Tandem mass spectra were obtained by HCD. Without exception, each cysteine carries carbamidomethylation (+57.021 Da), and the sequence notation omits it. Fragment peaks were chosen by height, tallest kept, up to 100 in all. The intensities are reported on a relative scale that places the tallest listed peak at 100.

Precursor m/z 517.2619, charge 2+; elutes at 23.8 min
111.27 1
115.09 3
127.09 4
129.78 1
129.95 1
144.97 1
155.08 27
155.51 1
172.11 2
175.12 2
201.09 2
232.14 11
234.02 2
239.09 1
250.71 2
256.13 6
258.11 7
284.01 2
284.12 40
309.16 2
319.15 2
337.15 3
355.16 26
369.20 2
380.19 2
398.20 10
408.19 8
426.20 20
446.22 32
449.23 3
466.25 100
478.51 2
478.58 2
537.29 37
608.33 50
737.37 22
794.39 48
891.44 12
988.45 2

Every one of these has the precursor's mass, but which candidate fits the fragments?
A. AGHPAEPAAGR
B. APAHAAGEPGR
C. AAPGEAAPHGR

Answer: C
Number of matched b and y ions: 2 for A, 3 for B and 11 for C.

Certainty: 0.99
Ions assigned: a2 = 115.09 | internal PG-CO = 127.09 | internal PG = 155.08 | y1 = 175.12 | internal EA = 201.09 | y2 = 232.14 | internal GEA = 258.11 | internal PGE = 284.12 | internal APGE = 355.16 | y3 = 369.20 | a5 = 398.20 | b5-H2O = 408.19 | b5 = 426.20 | y9++ = 446.22 | y4-NH3 = 449.23 | y4 = 466.25 | y5 = 537.29 | y6 = 608.33 | y7 = 737.37 | y8 = 794.39 | y9 = 891.44